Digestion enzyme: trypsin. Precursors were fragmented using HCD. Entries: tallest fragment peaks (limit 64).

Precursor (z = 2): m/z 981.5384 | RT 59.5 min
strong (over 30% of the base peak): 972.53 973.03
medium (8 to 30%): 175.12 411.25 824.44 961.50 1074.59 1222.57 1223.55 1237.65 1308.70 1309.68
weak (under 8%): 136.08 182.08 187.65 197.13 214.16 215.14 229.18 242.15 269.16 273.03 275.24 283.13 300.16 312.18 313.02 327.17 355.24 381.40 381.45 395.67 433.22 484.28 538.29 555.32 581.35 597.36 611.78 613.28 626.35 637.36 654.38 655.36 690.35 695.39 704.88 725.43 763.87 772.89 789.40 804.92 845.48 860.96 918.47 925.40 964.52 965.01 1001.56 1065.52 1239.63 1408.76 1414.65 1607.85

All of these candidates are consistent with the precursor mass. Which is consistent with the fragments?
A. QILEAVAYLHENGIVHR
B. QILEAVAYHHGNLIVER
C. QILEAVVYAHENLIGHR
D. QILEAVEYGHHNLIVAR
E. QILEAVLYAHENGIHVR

Option A. Ion types: b and y; matched: 19 for A, 12 for B, 10 for C, 9 for D and 15 for E.

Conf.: 0.99
Fragment annotation: imm(Y) = 136.08, y(1) = 175.12, a(2) = 214.16, b(2) = 242.15, int EAV = 300.16, y(2) = 312.18, b(3) = 355.24, y(3) = 411.25, b(4) = 484.28, b(5)-NH3 = 538.29, b(5) = 555.32, y(5) = 581.35, b(6)-NH3 = 637.36, b(6) = 654.38, y(6) = 695.39, b(7) = 725.43, y(7) = 824.44, y(15)^2 = 860.96, y(8) = 961.50, parent-H2O^2 = 972.53, parent-NH3^2 = 973.03, b(9) = 1001.56, y(9) = 1074.59, y(10) = 1237.65, y(11) = 1308.70, y(14) = 1607.85